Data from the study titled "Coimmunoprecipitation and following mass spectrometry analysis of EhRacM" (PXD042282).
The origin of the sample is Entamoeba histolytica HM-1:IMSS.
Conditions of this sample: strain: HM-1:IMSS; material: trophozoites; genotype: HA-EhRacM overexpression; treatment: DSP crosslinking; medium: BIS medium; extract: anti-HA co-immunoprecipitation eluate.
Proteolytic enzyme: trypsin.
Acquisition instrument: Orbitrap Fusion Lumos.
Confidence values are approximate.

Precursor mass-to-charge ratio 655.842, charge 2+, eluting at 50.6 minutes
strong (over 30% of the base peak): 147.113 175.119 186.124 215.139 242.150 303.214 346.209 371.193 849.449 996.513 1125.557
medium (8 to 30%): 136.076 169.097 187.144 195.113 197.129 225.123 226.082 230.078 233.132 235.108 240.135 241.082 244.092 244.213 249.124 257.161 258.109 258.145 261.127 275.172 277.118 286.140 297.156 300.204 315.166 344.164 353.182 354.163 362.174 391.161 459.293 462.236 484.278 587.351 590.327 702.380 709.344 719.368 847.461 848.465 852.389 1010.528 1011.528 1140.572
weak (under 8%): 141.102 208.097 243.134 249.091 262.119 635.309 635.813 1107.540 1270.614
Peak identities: y1 = 147.113, y2 = 275.172, y3 = 346.209, y4 = 459.293, y5 = 587.351, y6 = 702.380, y7 = 849.449, y8 = 996.513, y9 = 1125.557, b2 = 186.124, b3 = 315.166, b4 = 462.236, b7 = 852.389, y2-H2O = 257.161, y2-NH3 = 258.145, y9-H2O = 1107.540, b2-NH3 = 169.097, b3-H2O = 297.156, internal FDQ = 391.161
Putative peptide: GKEFFDQIAQK
Estimated probability: 99%
Not ruled out: none in contention
Chemical formula: C60H91N15O18
Theoretical neutral mass: 1309.6667 Da
Cleavages seen: 9 of 10
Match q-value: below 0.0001
Measured neutral mass: 1309.669 Da